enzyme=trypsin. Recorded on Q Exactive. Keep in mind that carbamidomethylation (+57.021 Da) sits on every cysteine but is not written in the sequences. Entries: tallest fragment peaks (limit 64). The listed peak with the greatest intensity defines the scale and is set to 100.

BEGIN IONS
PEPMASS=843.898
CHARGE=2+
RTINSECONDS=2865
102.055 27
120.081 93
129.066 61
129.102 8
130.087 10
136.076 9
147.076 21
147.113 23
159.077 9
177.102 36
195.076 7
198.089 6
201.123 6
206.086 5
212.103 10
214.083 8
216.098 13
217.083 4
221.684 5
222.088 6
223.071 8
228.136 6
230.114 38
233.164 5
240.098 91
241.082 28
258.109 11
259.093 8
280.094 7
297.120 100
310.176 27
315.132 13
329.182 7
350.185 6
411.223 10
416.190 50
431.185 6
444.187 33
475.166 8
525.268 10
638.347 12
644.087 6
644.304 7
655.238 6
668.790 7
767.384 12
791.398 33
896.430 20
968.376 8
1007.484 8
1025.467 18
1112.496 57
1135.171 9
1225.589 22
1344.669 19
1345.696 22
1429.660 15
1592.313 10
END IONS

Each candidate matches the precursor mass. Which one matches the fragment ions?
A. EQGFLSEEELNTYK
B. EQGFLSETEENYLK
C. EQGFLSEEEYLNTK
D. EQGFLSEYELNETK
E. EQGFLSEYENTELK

Pick A, EQGFLSEEELNTYK.

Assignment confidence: secure, 99%
Interpreted peaks: 102.055 a1 | 120.081 Imm-F | 129.102 y1-18 | 130.087 y1-17 | 136.076 Imm-Y | 147.113 y1 | 201.123 internal LS | 216.098 internal NT | 217.083 internal SE | 230.114 a2 | 240.098 b2-18 | 241.082 b2-17 | 258.109 b2 | 259.093 internal EE | 297.120 b3-18 | 310.176 y2 | 315.132 b3 | 329.182 internal LNT | 411.223 y3 | 444.187 b4-18 | 475.166 internal SEEE | 525.268 y4 | 638.347 y5 | 644.304 b6-18 | 767.384 y6 | 896.430 y7 | 1007.484 y8-18 | 1025.467 y8 | 1112.496 y9 | 1225.589 y10 | 1429.660 y12